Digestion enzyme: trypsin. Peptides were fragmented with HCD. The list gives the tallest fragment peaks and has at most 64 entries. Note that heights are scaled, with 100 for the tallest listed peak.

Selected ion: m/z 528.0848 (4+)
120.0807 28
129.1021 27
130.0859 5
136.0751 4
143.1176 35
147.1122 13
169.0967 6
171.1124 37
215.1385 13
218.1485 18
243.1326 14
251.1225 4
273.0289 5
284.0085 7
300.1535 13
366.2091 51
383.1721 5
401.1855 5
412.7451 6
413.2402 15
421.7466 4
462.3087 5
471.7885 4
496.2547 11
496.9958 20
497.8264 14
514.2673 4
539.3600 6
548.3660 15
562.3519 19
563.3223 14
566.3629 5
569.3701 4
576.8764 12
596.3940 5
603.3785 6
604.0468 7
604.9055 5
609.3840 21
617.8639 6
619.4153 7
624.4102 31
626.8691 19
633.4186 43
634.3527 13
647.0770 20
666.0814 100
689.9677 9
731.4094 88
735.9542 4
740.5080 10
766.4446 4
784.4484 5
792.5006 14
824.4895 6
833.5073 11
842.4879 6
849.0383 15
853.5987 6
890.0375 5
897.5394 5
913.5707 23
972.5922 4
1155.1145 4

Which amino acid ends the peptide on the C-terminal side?
K = lysine.

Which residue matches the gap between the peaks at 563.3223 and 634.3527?
The step is 71.0304; alanine (A) has residue mass 71.0371 and matches it.

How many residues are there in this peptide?
The peptide has 19 residues.

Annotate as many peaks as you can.
y1 (147.1122), y2 (218.1485), y5 (563.3223), y6 (634.3527), y7 (731.4094), y7++ (366.2091), y9 (972.5922), y13++ (735.9542), y14++ (792.5006), y15++ (849.0383), y15+++ (566.3629), y16++ (913.5707), y16+++ (609.3840), y17+++ (647.0770), y18+++ (666.0814), b2 (171.1124), b4 (413.2402), b8++ (462.3087), b10++ (569.3701), b11++ (633.4186), b12++ (689.9677), b16++ (890.0375), y1-H2O (129.1021), y1-NH3 (130.0859), b11-H2O++ (624.4102), a2 (143.1176), int. PA (169.0967), int. TL (215.1385), int. IE (243.1326), int. GIE (300.1535), int. PAMT (401.1855), int. PAMTI (514.2673)

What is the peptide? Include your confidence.
IGIEIIKRTLKIPAMTIAK, probability 99%

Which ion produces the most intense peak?
Peak at m/z 666.0814, assigned y18+++: the last 18 residues (GIEIIKRTLKIPAMTIAK), charge 3+.

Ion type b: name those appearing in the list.
b2, b4, b8, b10, b11, b12 and b16.

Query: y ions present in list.
y1, y2, y5, y6, y7, y9, y13, y14, y15, y16, y17 and y18.